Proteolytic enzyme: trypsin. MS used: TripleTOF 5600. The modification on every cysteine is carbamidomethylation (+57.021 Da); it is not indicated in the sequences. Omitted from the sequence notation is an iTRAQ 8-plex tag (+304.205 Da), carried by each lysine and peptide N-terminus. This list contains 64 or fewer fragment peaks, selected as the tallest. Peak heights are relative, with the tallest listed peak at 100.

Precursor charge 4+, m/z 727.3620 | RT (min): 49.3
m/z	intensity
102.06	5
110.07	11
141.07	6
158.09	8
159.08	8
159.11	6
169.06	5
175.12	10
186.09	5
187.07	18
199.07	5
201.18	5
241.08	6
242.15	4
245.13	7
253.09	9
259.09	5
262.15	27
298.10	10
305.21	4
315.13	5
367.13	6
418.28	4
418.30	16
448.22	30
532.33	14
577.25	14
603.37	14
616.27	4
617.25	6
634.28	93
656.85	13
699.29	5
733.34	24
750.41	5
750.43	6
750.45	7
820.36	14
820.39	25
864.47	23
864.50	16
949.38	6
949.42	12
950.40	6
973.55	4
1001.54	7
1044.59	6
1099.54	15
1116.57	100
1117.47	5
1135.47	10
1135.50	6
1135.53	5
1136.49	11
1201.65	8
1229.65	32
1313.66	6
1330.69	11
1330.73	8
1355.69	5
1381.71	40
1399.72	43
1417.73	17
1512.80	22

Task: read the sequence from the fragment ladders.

Given a precursor m/z of 727.3620 and a charge of 4+, the neutral mass equals 2905.419 Da.

From a start of water plus a proton (19.018), the y ions read from the C-terminal end:
y1 175.12: +156.10 = R
y2 262.15: +87.03 = S
y? 448.22: +186.07 = a gap that could be W, or A + D, or E + G
y? 577.25: +129.03 = E
y? 634.28: +57.03 = G
y? 733.34: +99.06 = V
y? 820.39: +87.05 = S
y? 949.42: +129.03 = E
y? 1135.50: +186.08 = a gap that could be W, or A + D, or E + G
Gap between the last y ion and the whole peptide (MH+): 1770.93 = a stretch of undetermined residues

Here is the b series, read from the N-terminus and starting from a proton (1.007):
b1 418.30: +417.29 = L/I with the terminal +304.21
b2 532.33: +114.03 = N
b3 603.37: +71.04 = A
b4 750.45: +147.08 = F
b5 864.50: +114.05 = N
b6 1001.54: +137.04 = H
b7 1116.57: +115.03 = D
b8 1229.65: +113.08 = L/I
b9 1330.69: +101.04 = T
b10 1417.73: +87.04 = S

Between the cleavages of b 1417.73 and y 1135.50, by the precursor mass: 354.20 = a stretch of undetermined residues

The steps fix LNAFNHDLTS<gap 354.20><gap 186.08>ESVGE<gap 186.07>SR, where a mass stands for residues that they leave open. I and L are not distinguished.

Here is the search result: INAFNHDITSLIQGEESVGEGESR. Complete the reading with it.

The gap of 354.20 is LIQ, calculated 354.227.
The gap of 186.08 is GE, calculated 186.064.
The gap of 186.07 is GE, calculated 186.064.
Its calculated mass is 2905.436 Da, and the precursor gives 2905.419.

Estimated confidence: secure
Interpreted peaks:
175.12 y1
262.15 y2
448.22 y4
577.25 y5
634.28 y6
733.34 y7
820.39 y8
949.42 y9
1135.50 y11
418.30 b1
532.33 b2
603.37 b3
750.45 b4
864.50 b5
1001.54 b6
1116.57 b7
1229.65 b8
1330.69 b9
1417.73 b10
158.09 y1-NH3
245.13 y2-NH3
616.27 y6-H2O
617.25 y6-NH3
1117.47 y11-H2O
1099.54 b7-NH3
1313.66 b9-NH3
656.85 b9-H2O++
1399.72 b10-H2O
1512.80 b11-H2O
973.55 a6
1201.65 a8
241.08 internal EE-H2O
242.15 internal IQ
253.09 internal HD
259.09 internal EE
315.13 internal QGE
367.13 internal NHD
110.07 H immonium